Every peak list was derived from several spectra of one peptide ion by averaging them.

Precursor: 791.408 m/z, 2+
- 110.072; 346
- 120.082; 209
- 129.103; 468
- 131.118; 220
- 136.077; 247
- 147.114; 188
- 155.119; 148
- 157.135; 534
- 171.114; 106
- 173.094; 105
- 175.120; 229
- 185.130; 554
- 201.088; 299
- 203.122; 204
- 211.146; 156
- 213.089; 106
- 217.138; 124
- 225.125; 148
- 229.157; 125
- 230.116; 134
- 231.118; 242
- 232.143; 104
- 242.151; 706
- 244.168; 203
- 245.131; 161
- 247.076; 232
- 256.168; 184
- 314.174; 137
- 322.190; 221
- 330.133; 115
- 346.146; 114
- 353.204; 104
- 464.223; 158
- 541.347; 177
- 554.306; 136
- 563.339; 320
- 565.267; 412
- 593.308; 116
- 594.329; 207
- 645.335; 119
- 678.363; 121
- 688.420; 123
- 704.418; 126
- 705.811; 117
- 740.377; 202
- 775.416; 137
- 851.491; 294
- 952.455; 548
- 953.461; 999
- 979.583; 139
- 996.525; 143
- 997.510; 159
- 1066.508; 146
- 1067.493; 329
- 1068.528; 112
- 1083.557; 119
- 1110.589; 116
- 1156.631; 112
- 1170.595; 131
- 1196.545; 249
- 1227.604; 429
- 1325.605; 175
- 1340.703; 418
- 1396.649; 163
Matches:
  DMVEQKYFPIVGR (confidence 90%)
Modifications: none | Formula: C72H112N18O20S | Backbone bonds with an ion: 8 of 12 | Order taken from the database: D1-M2, E4-Q5, P9-V11
Fragment assignments:
120.082,immonium F
136.077,immonium Y
175.120,y1
232.143,y2
247.076,b2
346.146,b3
541.347,y5
688.420,y6
851.491,y7
979.583,y8

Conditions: The sample under study is from Escherichia coli. Fragment ions were generated by HCD.